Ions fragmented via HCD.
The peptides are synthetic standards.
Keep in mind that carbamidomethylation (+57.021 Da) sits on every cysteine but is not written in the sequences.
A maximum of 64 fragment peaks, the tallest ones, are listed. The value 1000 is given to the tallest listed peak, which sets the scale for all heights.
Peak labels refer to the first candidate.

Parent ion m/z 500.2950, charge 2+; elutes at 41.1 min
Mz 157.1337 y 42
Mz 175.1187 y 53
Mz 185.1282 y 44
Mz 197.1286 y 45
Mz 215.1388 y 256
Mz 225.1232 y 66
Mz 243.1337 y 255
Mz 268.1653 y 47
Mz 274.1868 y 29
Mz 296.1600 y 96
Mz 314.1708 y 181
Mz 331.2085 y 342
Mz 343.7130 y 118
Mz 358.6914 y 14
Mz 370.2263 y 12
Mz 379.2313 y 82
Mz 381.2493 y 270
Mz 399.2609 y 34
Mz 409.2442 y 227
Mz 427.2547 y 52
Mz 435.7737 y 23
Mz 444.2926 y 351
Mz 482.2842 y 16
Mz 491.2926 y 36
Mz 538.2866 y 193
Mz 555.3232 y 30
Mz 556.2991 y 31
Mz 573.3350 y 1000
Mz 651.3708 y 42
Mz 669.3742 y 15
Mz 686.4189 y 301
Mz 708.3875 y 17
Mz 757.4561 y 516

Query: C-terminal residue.
Arginine (R)

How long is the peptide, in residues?
9 residues long.

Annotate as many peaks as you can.
y1: 175.1187
y2: 274.1868
y3: 331.2085
y4: 444.2926
y5: 573.3350
y6: 686.4189
y6++: 343.7130
y7: 757.4561
y7++: 379.2313
y8++: 435.7737
b2: 243.1337
b3: 314.1708
b4: 427.2547
b5: 556.2991
y5-H2O: 555.3232
y7-H2O++: 370.2263
b2-H2O: 225.1232
b3-H2O: 296.1600
b4-H2O: 409.2442
b5-H2O: 538.2866
b6-H2O: 651.3708
b7-H2O: 708.3875
a2: 215.1388
a4: 399.2609
parent-H2O++: 491.2926
LA-CO internal: 157.1337
LA internal: 185.1282

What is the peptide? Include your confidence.
ELAIEIGVR
Posterior probability: 99%

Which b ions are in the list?
b2, b3, b4 and b5.

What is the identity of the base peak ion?
The peak at m/z 573.3350 belongs to y5, i.e. the last 5 residues (EIGVR), charge 1+.

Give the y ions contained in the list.
y1, y2, y3, y4, y5, y6, y7 and y8.

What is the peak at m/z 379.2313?
m/z 379.2313 represents y7++, namely the last 7 residues (AIEIGVR), charge 2+.